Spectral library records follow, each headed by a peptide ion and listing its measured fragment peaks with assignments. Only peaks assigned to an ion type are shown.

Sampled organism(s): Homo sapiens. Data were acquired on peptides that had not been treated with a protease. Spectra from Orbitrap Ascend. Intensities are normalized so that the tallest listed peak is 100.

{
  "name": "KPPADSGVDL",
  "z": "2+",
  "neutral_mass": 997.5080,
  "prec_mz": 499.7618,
  "m_z": [132.102, 226.156, 229.119, 247.129, 272.124, 381.177, 509.273, 596.305, 635.320, 653.326, 724.399, 734.382, 752.396, 773.367, 849.412, 867.422],
  "rel": [22, 6, 7, 48, 6, 6, 6, 9, 7, 35, 9, 6, 99, 4, 11, 100],
  "ann": ["y1", "b2", "y2-H2O", "y2", "internal-GVD", "internal-PPAD", "b5", "b6", "b7-H2O", "b7", "a8", "b8-H2O", "b8", "y8", "b9-H2O", "b9"]
}
Confidence: firm, 99%